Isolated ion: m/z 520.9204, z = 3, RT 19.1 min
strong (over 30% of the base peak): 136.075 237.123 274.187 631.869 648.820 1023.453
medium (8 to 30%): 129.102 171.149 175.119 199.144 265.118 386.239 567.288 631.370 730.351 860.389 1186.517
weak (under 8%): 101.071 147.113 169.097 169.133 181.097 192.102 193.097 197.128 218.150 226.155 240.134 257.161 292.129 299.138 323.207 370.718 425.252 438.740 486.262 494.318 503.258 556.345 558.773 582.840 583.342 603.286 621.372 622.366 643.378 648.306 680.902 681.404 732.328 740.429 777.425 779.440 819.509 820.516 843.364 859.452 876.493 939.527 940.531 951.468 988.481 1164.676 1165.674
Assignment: TYYQEARYPDVR
Posterior probability: 0.99
PTMs: none
Molecular formula: C70H101N19O22
Error: +1.6 ppm
Intensity explained: 49%
Backbone bonds with an ion: 8 of 11
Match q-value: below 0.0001
Protein: Outer membrane protein assembly factor BamA (Amuc_1053, B2UQZ4)
Organism: Akkermansia muciniphila
Explained peaks:
101.071  imm. Q
136.075  imm. Y
175.119  y1+
237.123  a2+
257.161  y2-NH3+
265.118  b2+
274.187  y2+
292.129  internal YQ
438.740  y7++
486.262  y4+
503.258  y8++
558.773  y9-NH3++
567.288  y9++
648.820  y10++
730.351  y11++
988.481  y8-NH3+
Likely also present: VVVPPKGAAPSAVPAAK (3+), giving y1+ 147.113, b2+ 199.144, y2+ 218.150, y4+ 386.239, y6+ 556.345, y7+ 643.378, y8+ 740.429, b9+ 819.509, y11+ 939.527, y13+ 1164.676

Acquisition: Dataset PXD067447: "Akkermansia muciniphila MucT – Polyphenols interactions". The origin of the sample is Akkermansia muciniphila ATCC BAA-835. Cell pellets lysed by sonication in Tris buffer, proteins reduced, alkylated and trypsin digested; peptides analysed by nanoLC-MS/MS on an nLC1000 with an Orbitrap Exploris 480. Recorded for this sample: strain: MucT (ATCC BAA-835); material: cells; medium: basal medium; treatment: vehicle control; time: 12 h. Digested with trypsin. These are HCD spectra acquired on Orbitrap Exploris 480.